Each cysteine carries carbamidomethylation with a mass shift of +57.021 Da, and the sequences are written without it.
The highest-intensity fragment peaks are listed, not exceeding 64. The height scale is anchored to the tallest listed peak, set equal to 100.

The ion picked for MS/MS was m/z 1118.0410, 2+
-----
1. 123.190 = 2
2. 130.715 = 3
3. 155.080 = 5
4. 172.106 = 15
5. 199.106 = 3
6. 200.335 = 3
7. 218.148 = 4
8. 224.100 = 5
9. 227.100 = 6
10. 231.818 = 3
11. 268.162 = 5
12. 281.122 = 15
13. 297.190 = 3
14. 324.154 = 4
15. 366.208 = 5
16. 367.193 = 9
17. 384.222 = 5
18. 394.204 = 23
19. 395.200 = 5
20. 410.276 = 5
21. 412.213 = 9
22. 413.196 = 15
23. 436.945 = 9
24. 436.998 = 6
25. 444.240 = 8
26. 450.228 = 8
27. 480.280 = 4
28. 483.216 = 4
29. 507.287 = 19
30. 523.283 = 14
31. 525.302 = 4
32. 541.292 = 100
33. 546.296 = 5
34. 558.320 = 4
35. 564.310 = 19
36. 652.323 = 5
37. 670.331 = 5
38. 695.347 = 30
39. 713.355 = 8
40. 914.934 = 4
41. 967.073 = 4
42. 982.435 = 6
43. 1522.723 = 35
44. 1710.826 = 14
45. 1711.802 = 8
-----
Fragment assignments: internal-GP at 155.08, internal-PE-CO at 199.11, y2 at 218.15, b3-H2O at 224.10, internal-PE at 227.10, internal-PGL at 268.16, b4-H2O at 281.12, internal-EPP at 324.15, a5 at 384.22, b5-H2O at 394.20, b5 at 412.21, y4 at 444.24, internal-PEQQ at 483.22, b6-H2O at 507.29, y5-H2O at 523.28, b6 at 525.30, y5 at 541.29, b7-H2O at 564.31, y6-H2O at 652.32, y6 at 670.33, b8-H2O at 695.35, b8 at 713.36, y13 at 1522.72
Candidate peptides:
1. SGPGLLGMPEQQELQEPPEAK (0.90)
Formula: C96H155N25O34S | Precursor error: -9.6 ppm | Explained intensity: 70% | Bond coverage: 7 of 20 | Protein match: P2X purinoceptor 5 (P2RX5, Q93086) | Residues: 401-421 | Neutral mass: 2234.067 Da

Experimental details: Sample from Homo sapiens. Which fragmentation method? HCD.